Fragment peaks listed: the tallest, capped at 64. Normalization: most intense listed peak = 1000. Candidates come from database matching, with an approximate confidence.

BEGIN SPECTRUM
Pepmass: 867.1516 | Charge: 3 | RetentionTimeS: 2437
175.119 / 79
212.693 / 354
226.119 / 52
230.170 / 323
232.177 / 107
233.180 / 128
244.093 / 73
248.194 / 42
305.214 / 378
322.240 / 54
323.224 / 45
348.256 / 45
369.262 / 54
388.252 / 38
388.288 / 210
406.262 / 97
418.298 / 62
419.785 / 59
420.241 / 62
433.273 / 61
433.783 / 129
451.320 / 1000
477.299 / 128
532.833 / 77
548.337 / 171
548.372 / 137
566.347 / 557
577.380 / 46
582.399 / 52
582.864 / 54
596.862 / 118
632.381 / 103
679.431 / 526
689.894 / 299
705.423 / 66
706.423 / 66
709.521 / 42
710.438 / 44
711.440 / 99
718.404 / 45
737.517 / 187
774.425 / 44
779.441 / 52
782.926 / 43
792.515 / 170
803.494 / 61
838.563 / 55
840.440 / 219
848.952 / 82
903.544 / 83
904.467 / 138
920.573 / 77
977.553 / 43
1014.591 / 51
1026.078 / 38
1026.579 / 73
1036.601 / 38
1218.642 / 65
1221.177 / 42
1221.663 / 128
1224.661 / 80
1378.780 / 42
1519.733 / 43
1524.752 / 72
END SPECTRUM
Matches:
- (tmtpro)-K(tmtpro)EPTQADGEDQILDK(tmtpro) | 99%
Mods: a TMTpro tag on the N-terminus, a TMTpro tag on K1 and a TMTpro tag on K15
Precursor error: +0.3 ppm
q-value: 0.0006
Protein: Erythrocyte membrane protein band 4.1-like 2 (Epb41l2, A0A0G2K162)
Location: 100-114
Residues whose order the peaks leave open: P3-T4
Labelled peaks: 451.320: y1 | 566.347: y2 | 679.431: y3 | 792.515: y4 | 920.573: y5 | 1221.663: y8 | 737.517: b1 | 369.262: b1 2+ | 433.783: b2 2+ | 532.833: b4 2+ | 596.862: b5 2+ | 632.381: b6 2+ | 1378.780: b7 | 689.894: b7 2+ | 718.404: b8 2+ | 782.926: b9 2+ | 840.440: b10 2+ | 904.467: b11 2+ | 548.337: y2-H2O | 388.252: y4-NH3 2+ | 903.544: y5-NH3 | 709.521: a1 | 838.563: a2 | 244.093: internal-DQ | 305.214: whole tag

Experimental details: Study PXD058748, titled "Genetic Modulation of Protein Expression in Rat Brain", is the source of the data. Species: Rattus norvegicus. Sample details: material: whole brain. The proteins had been digested by trypsin. Precursors were fragmented using HCD; instrument: Orbitrap Fusion.